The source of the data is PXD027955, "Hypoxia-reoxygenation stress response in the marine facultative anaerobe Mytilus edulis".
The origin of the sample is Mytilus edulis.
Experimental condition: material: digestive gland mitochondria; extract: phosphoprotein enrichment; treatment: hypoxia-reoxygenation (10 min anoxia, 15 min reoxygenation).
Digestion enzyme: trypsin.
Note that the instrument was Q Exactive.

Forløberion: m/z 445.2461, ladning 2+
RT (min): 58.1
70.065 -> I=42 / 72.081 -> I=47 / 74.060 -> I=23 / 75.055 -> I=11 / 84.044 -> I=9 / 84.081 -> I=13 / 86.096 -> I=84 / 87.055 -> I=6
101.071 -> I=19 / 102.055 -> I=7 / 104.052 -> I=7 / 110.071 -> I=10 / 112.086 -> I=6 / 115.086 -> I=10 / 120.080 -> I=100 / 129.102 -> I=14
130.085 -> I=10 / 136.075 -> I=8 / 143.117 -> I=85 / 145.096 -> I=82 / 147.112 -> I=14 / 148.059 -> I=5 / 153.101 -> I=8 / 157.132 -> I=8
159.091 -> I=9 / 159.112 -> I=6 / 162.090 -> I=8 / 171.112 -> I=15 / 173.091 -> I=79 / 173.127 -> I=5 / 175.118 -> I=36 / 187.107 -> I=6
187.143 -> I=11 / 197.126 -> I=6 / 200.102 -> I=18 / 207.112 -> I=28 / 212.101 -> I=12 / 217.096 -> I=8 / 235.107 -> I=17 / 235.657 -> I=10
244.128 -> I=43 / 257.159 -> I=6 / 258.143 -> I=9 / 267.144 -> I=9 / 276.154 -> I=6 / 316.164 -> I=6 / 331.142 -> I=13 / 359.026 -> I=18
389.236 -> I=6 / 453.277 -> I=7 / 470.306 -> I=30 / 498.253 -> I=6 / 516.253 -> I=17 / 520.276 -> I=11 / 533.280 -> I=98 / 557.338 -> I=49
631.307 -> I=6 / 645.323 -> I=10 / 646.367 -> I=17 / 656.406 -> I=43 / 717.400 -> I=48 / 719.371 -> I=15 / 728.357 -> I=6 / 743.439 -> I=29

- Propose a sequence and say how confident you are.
  TAALPNFR
Conf.: near certain

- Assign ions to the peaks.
  175.12 = y1 +R; 533.28 = y4 +PNF; 267.14 = y4++; 646.37 = y5 +L; 717.40 = y6 +A; 173.09 = b2 +TA; 244.13 = b3 +A; 516.25 = y4-NH3; 74.06 = a1; 145.10 = a2; 212.10 = internal PN; 70.07 = immonium P; 86.10 = immonium L/I; 87.06 = immonium N; 112.09 = immonium R-NH3; 120.08 = immonium F